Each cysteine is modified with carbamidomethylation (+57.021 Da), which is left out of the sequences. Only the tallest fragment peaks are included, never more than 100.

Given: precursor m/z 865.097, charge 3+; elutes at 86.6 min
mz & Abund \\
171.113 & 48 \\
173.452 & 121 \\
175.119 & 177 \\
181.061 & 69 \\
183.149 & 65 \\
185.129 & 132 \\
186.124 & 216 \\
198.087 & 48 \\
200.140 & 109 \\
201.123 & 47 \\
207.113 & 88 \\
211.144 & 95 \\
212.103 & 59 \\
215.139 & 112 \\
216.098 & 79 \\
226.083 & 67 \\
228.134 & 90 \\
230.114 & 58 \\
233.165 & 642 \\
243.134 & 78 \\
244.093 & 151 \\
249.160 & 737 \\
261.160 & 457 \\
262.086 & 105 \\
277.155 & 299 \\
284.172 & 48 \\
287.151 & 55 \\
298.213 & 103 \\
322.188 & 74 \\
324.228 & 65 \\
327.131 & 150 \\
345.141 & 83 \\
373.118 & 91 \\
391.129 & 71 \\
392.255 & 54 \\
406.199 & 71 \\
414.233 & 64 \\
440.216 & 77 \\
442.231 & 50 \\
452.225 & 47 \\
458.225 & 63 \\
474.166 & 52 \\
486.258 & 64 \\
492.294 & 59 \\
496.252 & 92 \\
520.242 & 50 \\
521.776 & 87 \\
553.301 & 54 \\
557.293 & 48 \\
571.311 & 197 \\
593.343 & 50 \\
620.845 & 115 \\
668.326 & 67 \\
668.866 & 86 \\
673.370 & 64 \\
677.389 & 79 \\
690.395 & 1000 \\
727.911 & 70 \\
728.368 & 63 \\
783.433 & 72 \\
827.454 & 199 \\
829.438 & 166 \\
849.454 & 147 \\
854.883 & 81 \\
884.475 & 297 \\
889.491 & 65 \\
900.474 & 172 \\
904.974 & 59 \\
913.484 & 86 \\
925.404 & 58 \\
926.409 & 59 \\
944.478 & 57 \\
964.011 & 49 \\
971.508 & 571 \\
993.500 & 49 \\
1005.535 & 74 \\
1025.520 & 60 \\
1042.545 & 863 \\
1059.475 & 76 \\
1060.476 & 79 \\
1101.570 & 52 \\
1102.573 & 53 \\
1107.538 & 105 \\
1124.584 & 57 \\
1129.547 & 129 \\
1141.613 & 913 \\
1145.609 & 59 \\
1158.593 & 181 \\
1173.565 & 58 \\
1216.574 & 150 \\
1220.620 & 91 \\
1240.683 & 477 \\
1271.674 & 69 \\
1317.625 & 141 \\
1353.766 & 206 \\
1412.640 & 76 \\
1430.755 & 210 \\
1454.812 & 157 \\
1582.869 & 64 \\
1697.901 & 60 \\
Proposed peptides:
#1 YLENM(ox)TQDQTLVVASGHPTGLFR [99%]
PTMs: oxidation on M5 | Elemental formula: C113H177N31O37S | Matched intensity: 70% | Bonds covered: 20 of 22 | Measured neutral mass: 2592.269 Da | Order not fixed by the main ion series: Y1-L2, G20-L21
Matched peaks: 175.119 = y1, 322.188 = y2, 492.294 = y4, 593.343 = y5, 690.395 = y6, 827.454 = y7, 414.233 = y7(2+), 884.475 = y8, 971.508 = y9, 486.258 = y9(2+), 1042.545 = y10, 521.776 = y10(2+), 1141.613 = y11, 571.311 = y11(2+), 1240.683 = y12, 620.845 = y12(2+), 1353.766 = y13, 677.389 = y13(2+), 1454.812 = y14, 727.911 = y14(2+), 1582.869 = y15, 1697.901 = y16, 849.454 = y16(2+), 913.484 = y17(2+), 964.011 = y18(2+), 277.155 = b2, 406.199 = b3, 520.242 = b4, 673.370 = y6-NH3, 1025.520 = y10-NH3, 1124.584 = y11-NH3, 783.433 = y15-NH3(2+), 904.974 = y17-NH3(2+), 249.160 = a2, 171.113 = int VA, 198.087 = int ASG-H2O, 212.103 = int TQ-H2O, 215.139 = int TL, 216.098 = int ASG, 226.083 = int EN-H2O, 230.114 = int TQ, 233.165 = int LF-CO, 243.134 = int LE, 244.093 = int EN, 261.160 = int LF, 262.086 = int NM(ox), 327.131 = int TQD-H2O, 345.141 = int TQD, 373.118 = int ENM(ox)-H2O, 391.129 = int ENM(ox), 458.225 = int DQTL

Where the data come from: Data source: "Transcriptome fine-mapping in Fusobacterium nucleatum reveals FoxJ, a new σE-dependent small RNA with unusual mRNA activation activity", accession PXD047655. Species of origin: Fusobacterium nucleatum subsp. nucleatum ATCC 23726. Conditions of this sample: strain: ATCC 23726; material: cells; genome: NZ_CP028109.1. Protein digestion was performed with trypsin. MS instrument: Orbitrap Fusion | fragmentation: HCD.